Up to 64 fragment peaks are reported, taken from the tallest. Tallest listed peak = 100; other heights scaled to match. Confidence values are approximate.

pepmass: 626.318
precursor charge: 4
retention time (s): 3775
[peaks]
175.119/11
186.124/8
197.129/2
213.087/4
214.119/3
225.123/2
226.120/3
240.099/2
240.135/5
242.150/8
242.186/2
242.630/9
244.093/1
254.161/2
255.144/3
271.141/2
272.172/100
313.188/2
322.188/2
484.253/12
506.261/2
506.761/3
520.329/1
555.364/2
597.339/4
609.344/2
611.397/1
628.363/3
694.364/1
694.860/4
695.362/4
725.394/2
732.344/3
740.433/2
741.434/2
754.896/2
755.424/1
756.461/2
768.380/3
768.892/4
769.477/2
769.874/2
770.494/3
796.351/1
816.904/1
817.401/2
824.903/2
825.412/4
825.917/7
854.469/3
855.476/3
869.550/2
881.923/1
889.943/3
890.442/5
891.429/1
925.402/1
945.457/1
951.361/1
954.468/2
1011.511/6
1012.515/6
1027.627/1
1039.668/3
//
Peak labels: 272.172 is y2, 484.253 is y4, 175.119 is y1, 242.630 is y4²⁺, 242.150 is b2, 213.087 is internal PD, 597.339 is y5, 255.144 is y2-NH3, 226.120 is internal PQ, 854.469 is b7, 725.394 is y6, 225.123 is b2-NH3, 313.188 is b3, 740.433 is b6, 254.161 is y2-H2O, 611.397 is b5, 244.093 is internal EN, 694.364 is b12²⁺, 881.923 is y15²⁺
ID: LQAK[+57.0215]LENPQHGNFNEQLPDPR
Conf.: 70%
Alternative assignments: another sequence or form, 30%

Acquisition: The sample is from Bombyx mori. The peptides result from digestion with trypsin. Tandem mass spectra were obtained on Orbitrap Exploris 480 by means of HCD fragmentation.